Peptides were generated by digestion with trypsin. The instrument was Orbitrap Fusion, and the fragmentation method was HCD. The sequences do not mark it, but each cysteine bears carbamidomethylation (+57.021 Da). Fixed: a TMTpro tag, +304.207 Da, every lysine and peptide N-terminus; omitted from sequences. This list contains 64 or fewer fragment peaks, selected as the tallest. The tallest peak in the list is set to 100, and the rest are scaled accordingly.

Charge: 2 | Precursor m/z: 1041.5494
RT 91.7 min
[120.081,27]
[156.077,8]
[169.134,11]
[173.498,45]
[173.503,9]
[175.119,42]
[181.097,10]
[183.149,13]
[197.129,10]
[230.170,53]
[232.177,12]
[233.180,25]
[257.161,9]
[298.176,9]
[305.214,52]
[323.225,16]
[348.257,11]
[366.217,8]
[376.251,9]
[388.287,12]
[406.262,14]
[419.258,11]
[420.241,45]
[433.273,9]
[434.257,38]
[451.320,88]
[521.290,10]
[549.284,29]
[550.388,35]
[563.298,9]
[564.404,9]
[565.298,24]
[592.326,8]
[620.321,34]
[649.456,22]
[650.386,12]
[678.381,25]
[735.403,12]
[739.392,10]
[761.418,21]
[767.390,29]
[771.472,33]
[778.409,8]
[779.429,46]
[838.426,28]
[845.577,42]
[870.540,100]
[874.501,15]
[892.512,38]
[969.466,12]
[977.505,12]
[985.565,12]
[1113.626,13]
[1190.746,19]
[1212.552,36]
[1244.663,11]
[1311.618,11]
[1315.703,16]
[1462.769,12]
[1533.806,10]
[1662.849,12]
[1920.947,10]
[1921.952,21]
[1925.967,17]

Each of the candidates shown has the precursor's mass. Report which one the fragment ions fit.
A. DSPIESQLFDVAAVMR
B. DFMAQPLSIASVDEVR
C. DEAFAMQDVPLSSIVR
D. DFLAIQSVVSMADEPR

C

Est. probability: 99%
Assigned peaks:
175.119 y1
771.472 y7
870.540 y8
985.565 y9
1113.626 y10
1244.663 y11
1315.703 y12
1462.769 y13
1533.806 y14
1662.849 y15
420.241 b1
549.284 b2
620.321 b3
767.390 b4
838.426 b5
969.466 b6
1212.552 b8
1311.618 b9
257.161 y2-NH3
521.290 a2
592.326 a3
739.392 a4
298.176 internal-PLS
120.081 imm F
305.214 cleaved tag